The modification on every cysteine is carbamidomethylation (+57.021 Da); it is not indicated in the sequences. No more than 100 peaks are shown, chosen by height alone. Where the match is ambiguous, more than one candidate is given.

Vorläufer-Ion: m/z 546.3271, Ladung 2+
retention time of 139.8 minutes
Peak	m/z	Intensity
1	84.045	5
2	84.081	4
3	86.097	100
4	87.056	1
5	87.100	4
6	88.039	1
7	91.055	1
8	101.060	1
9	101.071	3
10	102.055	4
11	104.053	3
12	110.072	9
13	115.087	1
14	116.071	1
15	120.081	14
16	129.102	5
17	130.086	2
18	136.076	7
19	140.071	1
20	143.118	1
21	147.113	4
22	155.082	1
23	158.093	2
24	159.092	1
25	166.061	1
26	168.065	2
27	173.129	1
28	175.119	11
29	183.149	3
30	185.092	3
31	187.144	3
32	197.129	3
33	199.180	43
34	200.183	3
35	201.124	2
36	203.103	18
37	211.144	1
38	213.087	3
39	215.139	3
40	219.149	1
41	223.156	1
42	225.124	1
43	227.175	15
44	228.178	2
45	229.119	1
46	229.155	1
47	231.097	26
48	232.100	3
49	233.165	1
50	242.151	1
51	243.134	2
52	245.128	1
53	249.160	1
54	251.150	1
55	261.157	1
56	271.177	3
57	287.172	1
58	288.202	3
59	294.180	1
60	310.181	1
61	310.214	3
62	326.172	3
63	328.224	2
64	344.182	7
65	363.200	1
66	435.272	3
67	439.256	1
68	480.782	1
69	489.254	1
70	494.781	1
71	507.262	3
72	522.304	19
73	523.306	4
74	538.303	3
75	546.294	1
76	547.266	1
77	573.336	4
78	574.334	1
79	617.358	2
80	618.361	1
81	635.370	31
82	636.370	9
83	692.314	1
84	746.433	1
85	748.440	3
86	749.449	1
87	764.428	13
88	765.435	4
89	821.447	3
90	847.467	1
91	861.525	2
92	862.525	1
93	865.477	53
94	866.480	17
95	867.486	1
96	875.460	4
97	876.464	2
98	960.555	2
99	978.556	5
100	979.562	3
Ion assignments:
175.119,y1
288.202,y2
435.272,y3
522.304,y4
764.428,y6
865.477,y7
978.556,y8
227.175,b2
328.224,b3
158.093,y1-NH3
271.177,y2-NH3
847.467,y7-H2O
960.555,y8-H2O
480.782,y8-H2O 2+
310.214,b3-H2O
439.256,b4-H2O
199.180,a2
173.129,int(LS-CO)
187.144,int(LT-CO)
197.129,int(LT-H2O)
201.124,int(LS)
203.103,int(TE-CO)
213.087,int(TE-H2O)
215.139,int(LT)
225.124,int(EL-H2O)
231.097,int(TE)
243.134,int(EL)
326.172,int(LTE-H2O)
344.182,int(LTE)
84.045,immonium E-H2O
86.097,immonium L/I
102.055,immonium E
120.081,immonium F
87.100,immonium L/I M+1
200.183,a2 M+1
228.178,b2 M+1
232.100,int(TE) M+1
523.306,y4 M+1
765.435,y6 M+1
866.480,y7 M+1
867.486,y7 M+2
979.562,y8 M+1
Proposed peptide: LLTELSFLR [very strong]
Modified residues: none | Molecular formula: C51H86N12O14 | Calculated monoisotopic mass: 1090.6386 Da | Precursor mass error: +0.9 ppm | Cleavages seen: 7 of 8 | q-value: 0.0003 | Protein match: Tripartite motif-containing protein 46 (Trim46, Q7TNM2) | Organism: Mus musculus | Observed mass: 1090.640 Da

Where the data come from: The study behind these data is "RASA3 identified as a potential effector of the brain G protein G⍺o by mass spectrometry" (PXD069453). Taxonomy: Mus musculus. Conditions of this sample: material: whole brain lysate immunoprecipitate; treatment: anti-Gαo IP, GTPγS; dose: 100 µM nucleotide; extract: gel plug in-gel tryptic digest. Enzyme: trypsin. Acquisition instrument: Q Exactive Plus.